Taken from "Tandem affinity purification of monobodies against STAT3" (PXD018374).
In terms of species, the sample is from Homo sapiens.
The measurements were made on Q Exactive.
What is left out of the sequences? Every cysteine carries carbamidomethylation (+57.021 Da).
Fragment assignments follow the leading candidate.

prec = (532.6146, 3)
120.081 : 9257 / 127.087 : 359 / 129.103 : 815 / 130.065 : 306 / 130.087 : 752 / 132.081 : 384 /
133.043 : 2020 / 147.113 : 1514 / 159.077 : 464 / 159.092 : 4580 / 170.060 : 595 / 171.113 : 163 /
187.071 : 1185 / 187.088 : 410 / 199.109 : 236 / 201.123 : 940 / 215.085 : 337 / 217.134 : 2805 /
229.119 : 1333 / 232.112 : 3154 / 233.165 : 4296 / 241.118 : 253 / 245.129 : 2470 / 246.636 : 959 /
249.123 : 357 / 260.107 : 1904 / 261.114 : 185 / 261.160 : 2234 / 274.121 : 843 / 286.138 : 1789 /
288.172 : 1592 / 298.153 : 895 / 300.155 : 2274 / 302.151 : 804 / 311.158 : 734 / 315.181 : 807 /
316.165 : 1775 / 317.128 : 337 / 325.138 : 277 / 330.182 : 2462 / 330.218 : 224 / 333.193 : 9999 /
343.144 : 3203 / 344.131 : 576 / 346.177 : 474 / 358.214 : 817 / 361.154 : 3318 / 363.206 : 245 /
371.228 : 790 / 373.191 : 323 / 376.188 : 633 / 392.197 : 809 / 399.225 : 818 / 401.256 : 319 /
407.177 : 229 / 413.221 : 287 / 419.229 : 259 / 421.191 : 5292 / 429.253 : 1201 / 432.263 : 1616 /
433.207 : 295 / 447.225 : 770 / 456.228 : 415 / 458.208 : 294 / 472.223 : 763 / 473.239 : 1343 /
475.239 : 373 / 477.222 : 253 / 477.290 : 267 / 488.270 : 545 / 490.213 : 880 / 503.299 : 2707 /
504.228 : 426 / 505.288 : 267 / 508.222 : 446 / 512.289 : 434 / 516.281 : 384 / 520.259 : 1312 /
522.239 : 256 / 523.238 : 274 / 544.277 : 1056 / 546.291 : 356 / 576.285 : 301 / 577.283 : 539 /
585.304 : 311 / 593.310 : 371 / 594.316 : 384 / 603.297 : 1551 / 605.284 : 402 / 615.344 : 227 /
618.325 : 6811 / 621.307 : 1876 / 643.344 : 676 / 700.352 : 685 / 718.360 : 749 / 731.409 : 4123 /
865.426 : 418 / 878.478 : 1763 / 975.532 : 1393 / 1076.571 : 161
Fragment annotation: y1 +K = 147.113; y2 +W = 333.193; y3 +V = 432.263; y4 +A = 503.299; y5 +D = 618.325; y6 +I = 731.409; y7 +F = 878.478; y8 +P = 975.532; y8^2 = 488.270; y9 +T = 1076.571; b2 +FI = 261.160; b3 +C = 421.191; b4 +V = 520.259; b5 +T = 621.307; b6 +P = 718.360; b7 +F = 865.426; y1-18 = 129.103; y1-17 = 130.087; y2-18 = 315.181; y2-17 = 316.165; b5-18 = 603.297; b6-18 = 700.352; a2 = 233.165; a5 = 593.310; internal-DA-28 = 159.077; internal-AV = 171.113; internal-DA = 187.071; internal-TP = 199.109; internal-VT = 201.123; internal-PF-28 = 217.134; internal-ID = 229.119; internal-CV-28 = 232.112; internal-PF = 245.129; internal-CV = 260.107; internal-IC = 274.121; internal-DAV = 286.138; internal-IDA = 300.155; internal-CVT-18 = 343.144; internal-TPF = 346.177; internal-PFI = 358.214; internal-CVT = 361.154; internal-ICV = 373.191; internal-FID = 376.188; internal-IDAV = 399.225; internal-FIDA = 447.225; internal-CVTP = 458.208; internal-DAVW = 472.223; internal-PFID = 473.239; internal-PFIDA = 544.277; internal-PFIDAV = 643.344; Imm-F = 120.081; Imm-C(cam) = 133.043; Imm-W = 159.092; internal-CV iso1 = 261.114
Interpretation: FICVTPFIDAVWK (near certain)
PTMs: only the fixed ones
Theoretical neutral mass: 1594.8218 Da
Precursor error: +0.1 ppm
Matched intensity: 82%
Observed mass: 1594.822 Da
Residues whose order the peaks leave open: F1-I2